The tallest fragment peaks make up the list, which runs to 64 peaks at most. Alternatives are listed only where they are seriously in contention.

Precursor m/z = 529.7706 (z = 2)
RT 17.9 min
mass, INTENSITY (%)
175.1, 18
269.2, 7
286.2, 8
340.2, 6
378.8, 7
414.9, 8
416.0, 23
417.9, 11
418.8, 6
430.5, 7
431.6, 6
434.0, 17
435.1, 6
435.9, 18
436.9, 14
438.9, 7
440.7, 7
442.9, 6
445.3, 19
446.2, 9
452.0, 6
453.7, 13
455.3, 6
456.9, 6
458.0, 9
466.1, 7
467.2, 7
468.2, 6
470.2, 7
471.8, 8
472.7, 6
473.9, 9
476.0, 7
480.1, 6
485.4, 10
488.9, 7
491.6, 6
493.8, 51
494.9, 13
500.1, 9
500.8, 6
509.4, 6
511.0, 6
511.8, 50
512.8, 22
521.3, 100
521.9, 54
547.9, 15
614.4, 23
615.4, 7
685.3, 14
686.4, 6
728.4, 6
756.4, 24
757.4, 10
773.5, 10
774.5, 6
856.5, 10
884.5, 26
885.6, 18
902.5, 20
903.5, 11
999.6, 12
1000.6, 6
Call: REQAEAAQR
Match probability: 0.99
Chemical formula: C41H71N17O16; Monoisotopic mass: 1057.5265 Da; Precursor error: +0.2 ppm; Share of listed intensity explained: 28%; Observed mass: 1057.527 Da; Order not shown by the fragments: Q3-A4
Peak annotations:
b8	884.5
b7	756.4
b5	614.4
y8	902.5
y4	445.3
y1	175.1
b8 isotope	885.6
b6	685.3
y8 isotope	903.5
b4	485.4
y7	773.5
a8	856.5
b7 isotope	757.4
b5 isotope	615.4
b2-NH3	269.2
a7	728.4
b6 isotope	686.4
y7 isotope	774.5

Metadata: Sample conditions: organism: enrichment culture (Acetobacterium wieringae and Comamonas sp.); material: cells; medium: H2/bicarbonate minimal medium; treatment: no isoprene; time: 10 days. Peptides were produced with trypsin as the protease. Recorded with HCD fragmentation (instrument: Orbitrap Fusion Lumos). Fragment tolerance: 0.5 m/z.